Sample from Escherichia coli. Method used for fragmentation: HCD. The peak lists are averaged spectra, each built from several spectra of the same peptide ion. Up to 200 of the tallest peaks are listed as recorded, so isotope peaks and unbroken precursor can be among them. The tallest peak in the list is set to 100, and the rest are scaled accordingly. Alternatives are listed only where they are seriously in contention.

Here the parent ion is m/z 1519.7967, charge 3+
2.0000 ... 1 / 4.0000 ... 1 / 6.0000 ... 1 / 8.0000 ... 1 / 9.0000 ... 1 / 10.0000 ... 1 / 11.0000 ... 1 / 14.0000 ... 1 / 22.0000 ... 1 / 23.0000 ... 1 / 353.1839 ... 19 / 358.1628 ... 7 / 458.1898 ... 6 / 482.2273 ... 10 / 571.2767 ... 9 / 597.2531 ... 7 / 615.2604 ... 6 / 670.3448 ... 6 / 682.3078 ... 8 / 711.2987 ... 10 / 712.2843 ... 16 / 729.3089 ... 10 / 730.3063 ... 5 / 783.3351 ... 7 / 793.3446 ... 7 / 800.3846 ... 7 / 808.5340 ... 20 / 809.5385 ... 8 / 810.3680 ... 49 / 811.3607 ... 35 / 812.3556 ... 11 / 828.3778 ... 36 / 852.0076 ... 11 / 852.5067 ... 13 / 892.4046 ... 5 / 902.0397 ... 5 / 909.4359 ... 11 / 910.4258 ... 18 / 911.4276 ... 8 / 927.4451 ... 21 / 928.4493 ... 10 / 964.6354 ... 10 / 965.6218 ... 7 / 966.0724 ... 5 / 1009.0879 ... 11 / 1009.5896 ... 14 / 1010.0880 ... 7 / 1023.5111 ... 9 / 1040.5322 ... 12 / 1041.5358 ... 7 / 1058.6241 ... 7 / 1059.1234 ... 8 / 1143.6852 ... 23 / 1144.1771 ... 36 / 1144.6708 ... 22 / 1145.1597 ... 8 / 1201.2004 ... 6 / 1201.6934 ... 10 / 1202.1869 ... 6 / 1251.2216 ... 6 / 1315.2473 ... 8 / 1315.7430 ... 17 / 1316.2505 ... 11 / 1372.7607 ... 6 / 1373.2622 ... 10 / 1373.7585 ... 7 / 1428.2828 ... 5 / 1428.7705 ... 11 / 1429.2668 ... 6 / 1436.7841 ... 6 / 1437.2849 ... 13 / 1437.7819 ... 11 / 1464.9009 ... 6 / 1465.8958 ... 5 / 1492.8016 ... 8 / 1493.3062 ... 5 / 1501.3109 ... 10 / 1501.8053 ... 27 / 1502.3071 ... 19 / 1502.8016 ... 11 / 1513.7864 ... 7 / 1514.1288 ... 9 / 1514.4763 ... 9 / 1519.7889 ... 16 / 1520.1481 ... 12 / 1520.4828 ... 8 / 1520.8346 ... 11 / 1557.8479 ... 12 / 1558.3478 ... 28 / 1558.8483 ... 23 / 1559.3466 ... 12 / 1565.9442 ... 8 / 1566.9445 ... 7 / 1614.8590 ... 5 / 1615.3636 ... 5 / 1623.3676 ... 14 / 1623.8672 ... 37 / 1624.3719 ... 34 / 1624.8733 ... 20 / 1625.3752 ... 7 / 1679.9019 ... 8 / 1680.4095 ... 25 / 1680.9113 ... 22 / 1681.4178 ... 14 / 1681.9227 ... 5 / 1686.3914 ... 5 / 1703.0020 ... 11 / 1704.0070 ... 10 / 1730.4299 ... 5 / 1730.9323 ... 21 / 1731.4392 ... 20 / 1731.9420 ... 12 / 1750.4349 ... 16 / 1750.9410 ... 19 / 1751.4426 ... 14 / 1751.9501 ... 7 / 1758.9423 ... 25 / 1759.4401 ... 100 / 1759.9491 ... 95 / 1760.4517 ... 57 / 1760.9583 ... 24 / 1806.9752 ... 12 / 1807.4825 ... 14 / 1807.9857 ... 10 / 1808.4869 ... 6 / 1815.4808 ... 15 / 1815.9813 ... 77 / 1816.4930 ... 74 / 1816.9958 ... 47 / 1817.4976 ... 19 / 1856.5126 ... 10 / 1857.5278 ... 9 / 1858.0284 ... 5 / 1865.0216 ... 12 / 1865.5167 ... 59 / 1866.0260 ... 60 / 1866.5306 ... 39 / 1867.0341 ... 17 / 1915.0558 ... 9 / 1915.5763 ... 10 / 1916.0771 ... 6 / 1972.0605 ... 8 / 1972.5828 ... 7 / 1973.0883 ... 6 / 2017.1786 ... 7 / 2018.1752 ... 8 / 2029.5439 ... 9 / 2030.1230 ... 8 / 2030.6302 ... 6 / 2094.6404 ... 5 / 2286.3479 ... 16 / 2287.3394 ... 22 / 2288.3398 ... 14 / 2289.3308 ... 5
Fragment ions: 808.5340 -> y7, 964.6354 -> y8, 1464.9009 -> y13, 1565.9442 -> y14, 1703.0020 -> y15, 852.0076 -> y15^2, 2017.1786 -> y19, 1009.0879 -> y19^2, 1058.6241 -> y20^2, 2286.3479 -> y22, 1143.6852 -> y22^2, 1201.2004 -> y23^2, 1315.2473 -> y25^2, 1372.7607 -> y26^2, 1437.2849 -> y27^2, 1501.8053 -> y28^2, 1558.3478 -> y29^2, 1623.8672 -> y30^2, 1680.4095 -> y31^2, 1730.9323 -> y32^2, 1759.4401 -> y33^2, 1815.9813 -> y34^2, 1865.5167 -> y35^2, 1915.0558 -> y36^2, 1972.0605 -> y37^2, 615.2604 -> b5, 729.3089 -> b6, 828.3778 -> b7, 927.4451 -> b8, 1040.5322 -> b9, 1428.2828 -> y27-H2O^2, 1428.7705 -> y27-NH3^2, 1492.8016 -> y28-H2O^2, 1614.8590 -> y30-H2O^2, 1750.4349 -> y33-H2O^2, 1806.9752 -> y34-H2O^2, 1856.5126 -> y35-H2O^2, 353.1839 -> b3-H2O, 482.2273 -> b4-H2O, 597.2531 -> b5-H2O, 711.2987 -> b6-H2O, 712.2843 -> b6-NH3, 810.3680 -> b7-H2O, 909.4359 -> b8-H2O, 910.4258 -> b8-NH3, 1023.5111 -> b9-NH3, 800.3846 -> a7, 1519.7889 -> precursor^3, 358.1628 -> internal LED, 458.1898 -> internal EDNV, 730.3063 -> b6 isotope, 809.5385 -> y7 isotope, 811.3607 -> b7-H2O isotope, 812.3556 -> b7-H2O 2nd isotope, 852.5067 -> y15^2 isotope, 911.4276 -> b8-NH3 isotope, 928.4493 -> b8 isotope, 1009.5896 -> y19^2 isotope, 1010.0880 -> y19^2 2nd isotope, 1041.5358 -> b9 isotope, 1059.1234 -> y20^2 isotope, 1144.1771 -> y22^2 isotope, 1144.6708 -> y22^2 2nd isotope, 1145.1597 -> y22^2 3rd isotope, 1201.6934 -> y23^2 isotope, 1202.1869 -> y23^2 2nd isotope, 1315.7430 -> y25^2 isotope, 1316.2505 -> y25^2 2nd isotope, 1373.2622 -> y26^2 isotope, 1373.7585 -> y26^2 2nd isotope, 1429.2668 -> y27-NH3^2 isotope, 1437.7819 -> y27^2 isotope, 1465.8958 -> y13 isotope, 1493.3062 -> y28-H2O^2 isotope, 1502.3071 -> y28^2 isotope, 1502.8016 -> y28^2 2nd isotope, 1520.1481 -> precursor^3 isotope, 1520.4828 -> precursor^3 2nd isotope, 1520.8346 -> precursor^3 3rd isotope, 1558.8483 -> y29^2 isotope, 1559.3466 -> y29^2 2nd isotope, 1566.9445 -> y14 isotope, 1615.3636 -> y30-H2O^2 isotope, 1624.3719 -> y30^2 isotope, 1624.8733 -> y30^2 2nd isotope, 1625.3752 -> y30^2 3rd isotope, 1680.9113 -> y31^2 isotope, 1681.4178 -> y31^2 2nd isotope, 1681.9227 -> y31^2 3rd isotope, 1704.0070 -> y15 isotope, 1731.4392 -> y32^2 isotope, 1731.9420 -> y32^2 2nd isotope, 1750.9410 -> y33-H2O^2 isotope, 1751.4426 -> y33-H2O^2 2nd isotope, 1751.9501 -> y33-H2O^2 3rd isotope, 1759.9491 -> y33^2 isotope, 1760.4517 -> y33^2 2nd isotope, 1760.9583 -> y33^2 3rd isotope, 1807.4825 -> y34-H2O^2 isotope, 1807.9857 -> y34-H2O^2 2nd isotope, 1808.4869 -> y34-H2O^2 3rd isotope, 1816.4930 -> y34^2 isotope, 1816.9958 -> y34^2 2nd isotope, 1817.4976 -> y34^2 3rd isotope, 1866.0260 -> y35^2 isotope, 1866.5306 -> y35^2 2nd isotope, 1867.0341 -> y35^2 3rd isotope, 1915.5763 -> y36^2 isotope, 1916.0771 -> y36^2 2nd isotope, 1972.5828 -> y37^2 isotope, 1973.0883 -> y37^2 2nd isotope, 2018.1752 -> y19 isotope, 2287.3394 -> y22 isotope, 2288.3398 -> y22 2nd isotope, 2289.3308 -> y22 3rd isotope
Call: EQLEDNVVLGTLMLEQ(deam)DEVDGLVSGAVHTTANTIRPPLQLIK, probable
Modified residues: deamidation on Q16; Chemical formula: C198H330N52O68S; Theoretical neutral mass: 4556.3684 Da; Intensity explained: 89%; Bonds covered: 22 of 41; Protein: Phosphate acetyltransferase (pta, P0A9M8); Residues whose order the peaks leave open: E1-D5, E18-V19, G21-L22, S24-V27, T30-I34, P36-K42